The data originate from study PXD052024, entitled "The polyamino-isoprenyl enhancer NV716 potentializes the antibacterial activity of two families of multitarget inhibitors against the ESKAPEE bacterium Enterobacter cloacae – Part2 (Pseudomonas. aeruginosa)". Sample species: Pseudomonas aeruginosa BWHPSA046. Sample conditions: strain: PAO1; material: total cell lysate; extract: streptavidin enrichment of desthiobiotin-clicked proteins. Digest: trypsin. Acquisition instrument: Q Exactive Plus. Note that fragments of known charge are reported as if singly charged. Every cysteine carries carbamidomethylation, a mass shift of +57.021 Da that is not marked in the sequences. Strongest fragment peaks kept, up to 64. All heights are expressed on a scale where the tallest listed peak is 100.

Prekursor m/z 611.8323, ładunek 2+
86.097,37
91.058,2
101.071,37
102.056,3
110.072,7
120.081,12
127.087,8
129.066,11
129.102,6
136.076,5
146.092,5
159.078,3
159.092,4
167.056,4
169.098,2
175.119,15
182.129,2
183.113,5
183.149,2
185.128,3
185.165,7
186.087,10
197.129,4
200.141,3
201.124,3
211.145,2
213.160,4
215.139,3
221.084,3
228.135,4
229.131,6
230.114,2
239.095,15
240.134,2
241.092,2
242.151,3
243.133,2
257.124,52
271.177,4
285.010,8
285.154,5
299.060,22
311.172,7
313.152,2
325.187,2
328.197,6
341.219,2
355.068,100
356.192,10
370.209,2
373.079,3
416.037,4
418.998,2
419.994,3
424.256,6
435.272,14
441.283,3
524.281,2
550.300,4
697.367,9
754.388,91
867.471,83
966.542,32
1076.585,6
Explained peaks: 754.388 -> y6+ | 867.471 -> y7+ | 257.124 -> b3+ | 86.097 -> immonium L/I | 101.071 -> a2+ | 966.542 -> y8+ | 175.119 -> y1+ | 435.272 -> y3+ | 120.081 -> immonium F | 129.066 -> b2+ | 356.192 -> b4+ | 186.087 -> internal GQ | 697.367 -> y5+ | 185.165 -> internal VL-CO | 1076.585 -> y9-H2O+ | 328.197 -> a4+ | 229.131 -> a3+ | 285.154 -> internal GQV | 228.135 -> internal QV | 213.160 -> internal VL | 271.177 -> y2-NH3+ | 550.300 -> y4+ | 200.141 -> internal QV-CO | 341.219 -> internal QVL
Candidates, best first: {"AGQVLGFDFIR": "confident, 99%"}
PTMs: none
Formula: C57H87N15O15
Theoretical neutral mass: 1221.6506 Da
Mass error: -0.5 ppm
Cleavages seen: 8 of 10
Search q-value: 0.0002
Observed mass: 1221.650 Da
Order taken from the database: A1-G2, F9-I10